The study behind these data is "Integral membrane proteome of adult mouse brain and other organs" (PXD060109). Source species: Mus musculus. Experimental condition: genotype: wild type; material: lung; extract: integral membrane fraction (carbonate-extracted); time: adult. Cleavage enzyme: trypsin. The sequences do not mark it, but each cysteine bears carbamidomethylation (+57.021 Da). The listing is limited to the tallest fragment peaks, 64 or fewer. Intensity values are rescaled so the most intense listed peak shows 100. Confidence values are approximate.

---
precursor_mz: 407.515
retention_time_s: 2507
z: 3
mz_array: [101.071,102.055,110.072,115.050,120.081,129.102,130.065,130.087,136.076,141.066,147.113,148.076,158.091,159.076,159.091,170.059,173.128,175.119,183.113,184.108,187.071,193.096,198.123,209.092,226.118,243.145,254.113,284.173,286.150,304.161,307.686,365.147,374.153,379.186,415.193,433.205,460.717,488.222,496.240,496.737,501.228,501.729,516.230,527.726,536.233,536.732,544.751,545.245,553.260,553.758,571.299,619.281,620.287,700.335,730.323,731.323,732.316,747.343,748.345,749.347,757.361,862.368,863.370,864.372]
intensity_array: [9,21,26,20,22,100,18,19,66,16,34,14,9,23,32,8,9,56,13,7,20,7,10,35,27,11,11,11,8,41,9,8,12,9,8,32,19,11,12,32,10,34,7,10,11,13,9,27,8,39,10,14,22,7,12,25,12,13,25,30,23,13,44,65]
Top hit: GGGEYGETWHK - 0.99
Modified residues: none; Formula: C54H73N15O18; Calculated monoisotopic mass: 1219.5258 Da; Intensity explained: 32%; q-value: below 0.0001; Protein: Prolyl endopeptidase (Prep, Q9QUR6); Order not shown by the fragments: G3-E4, T8-W9
Identified fragments: 129.10: y1-H2O, 136.08: immonium Y, 147.11: y1, 159.09: immonium W, 110.07: immonium H, 757.36: y6, 102.06: immonium E, 115.05: b2, 460.72: y7 2+, 130.09: y1-NH3, 284.17: y2, 571.30: y4, 544.75: y9-H2O 2+, 379.19: y6 2+, 286.15: y4 2+, 516.23: y8-H2O 2+, 700.34: y5